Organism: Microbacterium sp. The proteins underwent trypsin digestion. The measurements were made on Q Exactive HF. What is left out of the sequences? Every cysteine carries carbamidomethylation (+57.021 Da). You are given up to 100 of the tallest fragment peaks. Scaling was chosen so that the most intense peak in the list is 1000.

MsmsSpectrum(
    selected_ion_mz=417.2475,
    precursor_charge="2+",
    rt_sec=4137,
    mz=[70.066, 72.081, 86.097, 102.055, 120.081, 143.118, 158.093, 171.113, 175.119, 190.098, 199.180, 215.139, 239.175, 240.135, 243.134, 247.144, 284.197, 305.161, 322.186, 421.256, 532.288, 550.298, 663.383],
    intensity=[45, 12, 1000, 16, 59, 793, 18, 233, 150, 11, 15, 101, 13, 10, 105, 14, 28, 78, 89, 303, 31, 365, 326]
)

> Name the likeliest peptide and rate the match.
GLLEVFR
Reliability: 0.99

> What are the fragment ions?
immonium V at 72.081, immonium L/I at 86.097, immonium E at 102.055, immonium F at 120.081, a2 at 143.118, y1-NH3 at 158.093, b2 at 171.113, y1 at 175.119, internal LE-CO at 215.139, internal LE at 243.134, internal VF at 247.144, b3 at 284.197, y2-NH3 at 305.161, y2 at 322.186, y3 at 421.256, y4-H2O at 532.288, y4 at 550.298, y5 at 663.383

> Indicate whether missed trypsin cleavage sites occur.
Zero missed sites.

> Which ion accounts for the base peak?
Ion immonium L/I is the peak at m/z 86.097: the immonium ion of leucine or isoleucine.

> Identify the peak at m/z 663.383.
m/z 663.383: y5, the last 5 residues (LEVFR), charge 1+.

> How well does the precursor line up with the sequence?
Calc. m/z 417.2476, error -0.3 ppm.